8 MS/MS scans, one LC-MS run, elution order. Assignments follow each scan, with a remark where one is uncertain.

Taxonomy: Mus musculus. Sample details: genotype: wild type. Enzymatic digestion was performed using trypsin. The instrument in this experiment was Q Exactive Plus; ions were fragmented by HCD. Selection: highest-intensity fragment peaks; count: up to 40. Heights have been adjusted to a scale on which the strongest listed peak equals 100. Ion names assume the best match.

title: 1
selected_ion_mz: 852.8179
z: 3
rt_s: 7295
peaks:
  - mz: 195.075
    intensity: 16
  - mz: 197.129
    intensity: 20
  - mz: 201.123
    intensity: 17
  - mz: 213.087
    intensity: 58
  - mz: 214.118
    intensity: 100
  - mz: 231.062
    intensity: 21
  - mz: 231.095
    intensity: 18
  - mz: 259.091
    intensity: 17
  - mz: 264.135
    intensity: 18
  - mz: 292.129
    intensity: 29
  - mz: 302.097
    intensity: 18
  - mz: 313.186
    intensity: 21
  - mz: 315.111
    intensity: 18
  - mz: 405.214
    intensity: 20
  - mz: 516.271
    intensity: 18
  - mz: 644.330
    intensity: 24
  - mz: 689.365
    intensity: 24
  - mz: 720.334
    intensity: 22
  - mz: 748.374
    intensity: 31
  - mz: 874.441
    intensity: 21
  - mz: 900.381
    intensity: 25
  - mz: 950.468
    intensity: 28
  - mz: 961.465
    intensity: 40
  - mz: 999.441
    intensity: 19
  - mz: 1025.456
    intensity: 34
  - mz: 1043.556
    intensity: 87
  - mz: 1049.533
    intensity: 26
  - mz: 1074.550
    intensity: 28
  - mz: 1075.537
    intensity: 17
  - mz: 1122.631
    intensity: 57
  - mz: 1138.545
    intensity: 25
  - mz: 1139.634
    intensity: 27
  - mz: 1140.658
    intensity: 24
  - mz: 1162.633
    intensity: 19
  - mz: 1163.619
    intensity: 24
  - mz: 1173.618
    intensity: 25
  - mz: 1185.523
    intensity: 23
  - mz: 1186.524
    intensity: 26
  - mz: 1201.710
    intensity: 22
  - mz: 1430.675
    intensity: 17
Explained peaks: 214.118 [b2], 1043.556 [y9], 1122.631 [y21^2], 720.334 [y6], 313.186 [b3]
Peptide: VNVPVIGGH[Carbamidomethyl]AGKTIIPLISQC[Carbamidomethyl]TPK - 20%; or VNVPVIGGHAGK[Carbamidomethyl]TIIPLISQC[Carbamidomethyl]TPK - 15%; or something unlisted - 65%
The fragments leave the site open.

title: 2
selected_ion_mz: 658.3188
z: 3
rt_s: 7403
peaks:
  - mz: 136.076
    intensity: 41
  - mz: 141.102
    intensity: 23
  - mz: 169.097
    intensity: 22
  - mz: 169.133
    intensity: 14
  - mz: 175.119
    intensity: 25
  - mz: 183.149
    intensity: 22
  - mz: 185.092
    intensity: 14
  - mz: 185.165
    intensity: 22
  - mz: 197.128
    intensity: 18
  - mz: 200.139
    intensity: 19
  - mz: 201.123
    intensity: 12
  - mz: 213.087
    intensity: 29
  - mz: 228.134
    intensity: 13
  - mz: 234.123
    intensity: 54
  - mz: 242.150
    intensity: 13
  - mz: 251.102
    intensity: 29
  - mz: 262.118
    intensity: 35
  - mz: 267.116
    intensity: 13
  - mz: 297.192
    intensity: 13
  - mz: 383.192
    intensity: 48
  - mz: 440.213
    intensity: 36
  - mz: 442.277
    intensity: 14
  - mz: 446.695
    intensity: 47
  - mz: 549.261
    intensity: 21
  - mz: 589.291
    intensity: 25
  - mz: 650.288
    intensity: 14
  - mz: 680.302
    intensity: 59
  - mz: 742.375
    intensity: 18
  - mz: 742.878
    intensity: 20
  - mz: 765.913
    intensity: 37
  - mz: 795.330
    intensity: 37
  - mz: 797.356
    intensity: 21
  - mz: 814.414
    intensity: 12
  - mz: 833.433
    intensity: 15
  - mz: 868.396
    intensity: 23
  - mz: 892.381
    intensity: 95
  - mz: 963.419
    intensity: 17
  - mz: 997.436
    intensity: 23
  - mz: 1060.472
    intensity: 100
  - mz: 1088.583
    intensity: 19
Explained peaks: 1060.472 [y10], 892.381 [y8], 680.302 [y6], 234.123 [a2], 383.192 [internal PGID], 446.695 [y8^2], 795.330 [y7], 262.118 [b2], 213.087 [internal PD], 175.119 [y1], 141.102 [internal PA-CO], 169.097 [internal PA], 549.261 [y5], 197.128 [internal VP], 963.419 [y9], 169.133 [internal VP-CO], 185.092 [internal PD-CO], 814.414 [b8]
Peptide: [Carbamidomethyl]-GFIGPGIDVPAPDMSTGER - 70%; or something unlisted - 30%

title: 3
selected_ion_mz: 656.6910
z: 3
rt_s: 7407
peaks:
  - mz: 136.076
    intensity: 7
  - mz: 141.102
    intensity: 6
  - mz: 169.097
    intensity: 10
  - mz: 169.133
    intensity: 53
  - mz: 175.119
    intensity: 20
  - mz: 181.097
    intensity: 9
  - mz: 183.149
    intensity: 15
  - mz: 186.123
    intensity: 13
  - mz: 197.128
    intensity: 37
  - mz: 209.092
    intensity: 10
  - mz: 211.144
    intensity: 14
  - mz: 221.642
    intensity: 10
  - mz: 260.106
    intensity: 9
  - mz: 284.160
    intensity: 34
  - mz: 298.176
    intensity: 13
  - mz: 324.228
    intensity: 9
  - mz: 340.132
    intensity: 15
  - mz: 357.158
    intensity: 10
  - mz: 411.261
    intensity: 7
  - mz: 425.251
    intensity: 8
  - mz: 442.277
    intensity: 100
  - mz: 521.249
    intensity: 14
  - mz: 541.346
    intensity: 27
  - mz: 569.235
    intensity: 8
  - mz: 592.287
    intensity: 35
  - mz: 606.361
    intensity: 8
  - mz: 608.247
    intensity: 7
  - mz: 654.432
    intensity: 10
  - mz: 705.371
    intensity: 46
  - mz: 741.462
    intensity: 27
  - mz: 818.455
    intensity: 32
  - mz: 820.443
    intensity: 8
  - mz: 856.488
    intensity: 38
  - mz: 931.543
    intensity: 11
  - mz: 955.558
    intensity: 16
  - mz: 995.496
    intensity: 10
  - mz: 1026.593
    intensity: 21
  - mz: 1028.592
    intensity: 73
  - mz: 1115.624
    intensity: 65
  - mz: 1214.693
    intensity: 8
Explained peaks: 442.277 [y4], 169.133 [internal VP-CO], 856.488 [y8], 197.128 [internal VP], 541.346 [y5], 741.462 [y7], 1026.593 [y10], 175.119 [y1], 955.558 [y9], 183.149 [internal PI-CO], 340.132 [b3-H2O], 211.144 [internal PI], 221.642 [y4^2], 209.092 [b2-H2O], 357.158 [internal PMQ], 995.496 [b9-H2O], 654.432 [y6], 260.106 [internal MQ], 425.251 [y4-NH3], 606.361 [y11^2], 569.235 [b5-H2O]
Peptide: EPMQTGIK[Carbamidomethyl]AVDSLVPIGR - 45%; or EPMQTGLK[Carbamidomethyl]AVDSLVPIGR - 45%
The sequence fits with Ile and with Leu.

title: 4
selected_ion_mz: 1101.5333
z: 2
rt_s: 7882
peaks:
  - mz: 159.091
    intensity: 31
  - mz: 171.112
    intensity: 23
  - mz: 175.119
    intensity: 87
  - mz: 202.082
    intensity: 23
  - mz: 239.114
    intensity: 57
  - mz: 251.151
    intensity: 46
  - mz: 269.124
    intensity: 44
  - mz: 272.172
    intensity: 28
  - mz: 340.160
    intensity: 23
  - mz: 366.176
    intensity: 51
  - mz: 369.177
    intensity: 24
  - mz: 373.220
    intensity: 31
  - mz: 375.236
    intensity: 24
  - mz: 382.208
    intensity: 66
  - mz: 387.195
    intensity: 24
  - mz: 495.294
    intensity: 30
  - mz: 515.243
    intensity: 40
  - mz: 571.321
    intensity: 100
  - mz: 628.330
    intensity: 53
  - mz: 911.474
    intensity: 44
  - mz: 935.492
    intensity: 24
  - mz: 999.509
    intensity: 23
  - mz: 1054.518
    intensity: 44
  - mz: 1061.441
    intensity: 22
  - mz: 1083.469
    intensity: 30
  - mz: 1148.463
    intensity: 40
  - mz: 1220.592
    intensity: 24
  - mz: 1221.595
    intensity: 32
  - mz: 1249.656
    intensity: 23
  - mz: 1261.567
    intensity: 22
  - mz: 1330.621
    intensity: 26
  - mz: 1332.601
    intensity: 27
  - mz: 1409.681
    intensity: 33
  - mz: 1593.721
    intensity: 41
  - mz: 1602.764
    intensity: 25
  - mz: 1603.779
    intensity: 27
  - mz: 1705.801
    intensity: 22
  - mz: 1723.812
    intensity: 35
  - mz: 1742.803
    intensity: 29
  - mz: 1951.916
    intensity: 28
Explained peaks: 175.119 [y1], 366.176 [b3], 251.151 [b2], 1723.812 [y15], 1409.681 [y12], 1951.916 [y17], 935.492 [y8], 375.236 [y3], 1705.801 [y15-H2O]
Peptide: LHDIN[Deamidated]AQMVEDQGFLDSLR - 45%; or LHDINAQ[Deamidated]MVEDQGFLDSLR - 30%; or something unlisted - 25%
The fragments leave the site open.

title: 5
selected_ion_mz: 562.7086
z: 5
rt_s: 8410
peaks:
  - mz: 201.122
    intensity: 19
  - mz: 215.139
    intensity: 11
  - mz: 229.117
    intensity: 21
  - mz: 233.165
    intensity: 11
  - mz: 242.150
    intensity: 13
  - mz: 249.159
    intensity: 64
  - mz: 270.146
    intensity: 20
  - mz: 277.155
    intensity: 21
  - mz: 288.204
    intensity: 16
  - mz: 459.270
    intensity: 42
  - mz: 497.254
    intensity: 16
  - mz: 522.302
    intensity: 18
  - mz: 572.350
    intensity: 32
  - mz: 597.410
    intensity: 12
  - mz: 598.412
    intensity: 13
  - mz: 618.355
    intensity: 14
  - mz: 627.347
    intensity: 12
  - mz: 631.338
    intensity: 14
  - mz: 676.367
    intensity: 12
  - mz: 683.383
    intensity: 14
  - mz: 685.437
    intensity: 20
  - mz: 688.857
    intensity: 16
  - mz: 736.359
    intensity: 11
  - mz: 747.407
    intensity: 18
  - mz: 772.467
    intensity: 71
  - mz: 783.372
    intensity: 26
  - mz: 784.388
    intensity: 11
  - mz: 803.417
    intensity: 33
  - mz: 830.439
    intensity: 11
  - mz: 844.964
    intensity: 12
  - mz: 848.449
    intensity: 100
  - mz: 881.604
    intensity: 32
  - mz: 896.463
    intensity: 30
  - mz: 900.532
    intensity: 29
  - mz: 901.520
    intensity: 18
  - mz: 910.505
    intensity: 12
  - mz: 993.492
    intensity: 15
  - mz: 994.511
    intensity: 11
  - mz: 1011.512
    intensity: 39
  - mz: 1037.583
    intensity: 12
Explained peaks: 772.467 [y7], 459.270 [y4], 803.417 [b21^3], 572.350 [y5], 900.532 [y8], 685.437 [y6], 901.520 [y16^2], 288.204 [y2], 683.383 [y12^2], 1037.583 [y9], 844.964 [y15^2], 676.367 [b5], 215.139 [b2]
Peptide: ITK[Carbamidomethyl]FENAFLSHVISQHQSLLGNIR - 50%; or [Carbamidomethyl]-ITKFENAFLSHVISQHQSLLGNIR - 15%; or ITKFE[Carbamidomethyl]NAFLSHVISQHQSLLGNIR - 10%; or something unlisted - 25%
The fragments leave the site open.

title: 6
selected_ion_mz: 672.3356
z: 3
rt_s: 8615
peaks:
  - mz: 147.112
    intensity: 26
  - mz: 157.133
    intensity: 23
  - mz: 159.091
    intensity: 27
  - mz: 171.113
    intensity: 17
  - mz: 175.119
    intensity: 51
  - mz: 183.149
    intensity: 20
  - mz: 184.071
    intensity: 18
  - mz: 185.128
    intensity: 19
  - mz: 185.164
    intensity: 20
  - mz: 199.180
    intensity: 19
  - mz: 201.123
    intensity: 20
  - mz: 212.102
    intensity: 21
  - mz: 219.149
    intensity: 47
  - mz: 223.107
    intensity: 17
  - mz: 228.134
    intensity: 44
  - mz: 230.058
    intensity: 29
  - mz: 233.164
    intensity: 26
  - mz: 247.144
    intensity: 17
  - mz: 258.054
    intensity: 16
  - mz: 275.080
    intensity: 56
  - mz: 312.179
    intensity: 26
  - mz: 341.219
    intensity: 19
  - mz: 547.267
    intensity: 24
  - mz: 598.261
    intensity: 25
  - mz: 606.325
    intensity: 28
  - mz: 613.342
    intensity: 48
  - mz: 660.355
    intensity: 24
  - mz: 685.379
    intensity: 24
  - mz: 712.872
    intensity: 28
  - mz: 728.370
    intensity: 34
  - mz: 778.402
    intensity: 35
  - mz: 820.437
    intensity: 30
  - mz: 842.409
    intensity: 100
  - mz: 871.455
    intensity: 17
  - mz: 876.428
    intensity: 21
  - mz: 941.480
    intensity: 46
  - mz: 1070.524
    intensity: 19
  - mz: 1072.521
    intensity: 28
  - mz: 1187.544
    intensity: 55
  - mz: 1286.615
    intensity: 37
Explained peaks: 175.119 [y1], 778.402 [y14^2], 712.872 [y13^2], 876.428 [y8], 212.102 [b2], 1070.524 [y9]
Peptide: NPTFMGLALH[Carbamidomethyl]C[Carbamidomethyl]IANVGSR - 40%; or something unlisted - 60%

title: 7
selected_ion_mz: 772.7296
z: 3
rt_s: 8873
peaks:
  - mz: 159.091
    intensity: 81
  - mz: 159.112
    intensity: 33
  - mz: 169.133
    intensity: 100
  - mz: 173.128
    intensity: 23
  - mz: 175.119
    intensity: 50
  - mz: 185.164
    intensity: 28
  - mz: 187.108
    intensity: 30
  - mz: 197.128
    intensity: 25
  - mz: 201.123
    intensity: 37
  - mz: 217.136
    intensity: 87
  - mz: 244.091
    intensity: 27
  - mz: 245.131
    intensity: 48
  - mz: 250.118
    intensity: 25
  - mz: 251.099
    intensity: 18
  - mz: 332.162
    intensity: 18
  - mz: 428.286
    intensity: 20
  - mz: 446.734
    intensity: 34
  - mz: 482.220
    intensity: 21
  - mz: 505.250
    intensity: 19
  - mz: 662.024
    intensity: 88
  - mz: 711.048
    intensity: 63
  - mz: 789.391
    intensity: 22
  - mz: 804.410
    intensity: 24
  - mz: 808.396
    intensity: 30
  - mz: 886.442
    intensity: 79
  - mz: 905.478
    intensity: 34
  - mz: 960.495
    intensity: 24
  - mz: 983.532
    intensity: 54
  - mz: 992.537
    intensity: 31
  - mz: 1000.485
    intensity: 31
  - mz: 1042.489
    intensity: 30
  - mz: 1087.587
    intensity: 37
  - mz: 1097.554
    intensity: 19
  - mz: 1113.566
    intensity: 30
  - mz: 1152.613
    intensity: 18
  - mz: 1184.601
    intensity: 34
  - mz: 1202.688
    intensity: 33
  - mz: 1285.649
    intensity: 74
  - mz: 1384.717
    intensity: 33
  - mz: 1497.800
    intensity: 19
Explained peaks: 217.136 [a2], 886.442 [y7], 1285.649 [y11], 245.131 [b2], 1184.601 [y10], 1384.717 [y12], 1000.485 [y8], 1113.566 [y9], 789.391 [y6], 482.220 [y4], 1497.800 [y13], 332.162 [internal SLM]
Peptide: LMNESLMLVTALNPH[Carbamidomethyl]IGYDK - 55%; or LMNESLMLVTALNPHIGYDK[Carbamidomethyl] - 10%; or something unlisted - 35%
The fragments leave the site open.

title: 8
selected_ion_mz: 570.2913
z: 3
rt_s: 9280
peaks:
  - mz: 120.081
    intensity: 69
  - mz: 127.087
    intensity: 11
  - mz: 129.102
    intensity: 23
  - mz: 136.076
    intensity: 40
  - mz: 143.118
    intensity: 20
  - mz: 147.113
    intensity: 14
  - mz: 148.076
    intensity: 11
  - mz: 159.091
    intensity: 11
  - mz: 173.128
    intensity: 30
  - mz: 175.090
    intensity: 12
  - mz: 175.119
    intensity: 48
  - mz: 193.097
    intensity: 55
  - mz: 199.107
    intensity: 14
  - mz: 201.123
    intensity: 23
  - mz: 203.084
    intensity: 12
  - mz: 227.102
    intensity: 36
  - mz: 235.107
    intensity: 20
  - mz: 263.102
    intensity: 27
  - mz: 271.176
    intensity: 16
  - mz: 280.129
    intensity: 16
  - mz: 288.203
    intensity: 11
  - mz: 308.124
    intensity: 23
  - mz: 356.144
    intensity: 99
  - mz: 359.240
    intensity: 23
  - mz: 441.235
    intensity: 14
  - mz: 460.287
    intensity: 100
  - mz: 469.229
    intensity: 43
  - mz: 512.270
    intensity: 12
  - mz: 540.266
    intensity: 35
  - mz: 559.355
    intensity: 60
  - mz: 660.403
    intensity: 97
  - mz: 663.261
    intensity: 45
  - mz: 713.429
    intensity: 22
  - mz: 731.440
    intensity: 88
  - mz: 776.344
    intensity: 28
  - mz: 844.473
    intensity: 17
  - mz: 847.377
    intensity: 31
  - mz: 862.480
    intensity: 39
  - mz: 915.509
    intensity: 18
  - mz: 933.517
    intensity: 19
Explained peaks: 460.287 [y4], 356.144 [internal PEE], 660.403 [y6], 731.440 [y7], 559.355 [y5], 193.097 [a1], 175.119 [y1], 663.261 [b5], 469.229 [internal PEEI], 136.076 [imm(Y)], 862.480 [y8], 227.102 [internal PE], 540.266 [internal PEEIA], 847.377 [b7], 173.128 [internal TV-CO], 776.344 [b6], 308.124 [b2], 201.123 [internal TV], 359.240 [y3], 713.429 [y7-H2O], 933.517 [y9], 915.509 [y9-H2O], 844.473 [y8-H2O], 280.129 [a2], 271.176 [y2-NH3], 199.107 [internal PE-CO], 175.090 [internal AM-CO], 203.084 [internal AM], 288.203 [y2]
Peptide: [Carbamidomethyl]-YSPEEIAMATVTALR - 70%; or something unlisted - 30%